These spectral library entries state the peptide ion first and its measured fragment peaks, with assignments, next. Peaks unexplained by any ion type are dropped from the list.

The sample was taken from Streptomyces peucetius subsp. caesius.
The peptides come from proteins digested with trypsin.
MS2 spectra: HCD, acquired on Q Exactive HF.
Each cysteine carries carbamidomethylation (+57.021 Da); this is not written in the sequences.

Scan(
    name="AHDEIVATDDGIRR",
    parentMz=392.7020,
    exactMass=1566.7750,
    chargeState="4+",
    mzs=[110.072, 112.087, 143.117, 145.097, 158.092, 171.113, 173.093, 175.119, 209.104, 251.167, 300.166, 308.680, 314.192, 324.131, 366.192, 416.720, 452.238, 453.172, 484.298, 501.769, 538.259, 566.257],
    intensities=[40, 14, 24, 9, 10, 8, 14, 79, 65, 100, 9, 38, 8, 40, 10, 36, 65, 61, 12, 15, 15, 35],
    ann=["immonium H", "immonium R-NH3", "int VA-CO", "int AT-CO", "y1-NH3", "int VA", "int AT", "y1", "b2", "y4++", "y5-NH3++", "y5++", "y2-NH3", "b3", "y6++", "y7++", "y8++", "b4", "y4-NH3", "y9++", "a5", "b5"]
)
Certainty: 99%

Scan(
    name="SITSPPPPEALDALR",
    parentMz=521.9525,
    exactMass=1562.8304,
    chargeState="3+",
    mzs=[173.129, 175.119, 195.113, 201.123, 359.241, 371.193, 442.747, 474.267, 491.273, 539.798, 587.354, 588.327, 658.390, 787.434, 884.484, 981.537, 1078.589],
    intensities=[100, 31, 12, 26, 29, 11, 11, 21, 33, 22, 11, 13, 20, 9, 44, 28, 16],
    ann=["a2", "y1", "int PP", "b2", "y3", "b4-H2O", "y8++", "y4", "y9++", "y10++", "y5", "y11++", "y6", "y7", "y8", "y9", "y10"]
)
Certainty: 99%

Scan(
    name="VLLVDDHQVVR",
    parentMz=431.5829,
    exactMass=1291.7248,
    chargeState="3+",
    mzs=[110.072, 158.093, 175.119, 185.165, 213.160, 319.690, 373.255, 377.206, 434.720, 484.252, 501.314, 540.792, 638.373, 868.428, 967.494],
    intensities=[23, 10, 59, 100, 27, 16, 9, 9, 14, 26, 16, 9, 29, 38, 11],
    ann=["immonium H", "y1-NH3", "y1", "a2", "b2", "y5++", "y3", "y6++", "y7++", "y8++", "y4", "y9++", "y5", "y7", "y8"]
)
Certainty: 99%

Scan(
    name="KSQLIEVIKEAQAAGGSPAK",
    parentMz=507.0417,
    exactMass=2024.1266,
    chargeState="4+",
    mzs=[147.113, 200.139, 201.124, 218.150, 315.203, 329.184, 457.280, 459.258, 516.278, 570.365, 587.318, 699.411, 798.471, 911.555],
    intensities=[38, 65, 30, 15, 70, 16, 28, 14, 100, 23, 36, 20, 19, 26],
    ann=["y1", "y2-H2O", "y2-NH3", "y2", "y3", "int SQL", "b4", "y5", "y6", "b5", "y7", "b6", "b7", "b8"]
)
Certainty: 99%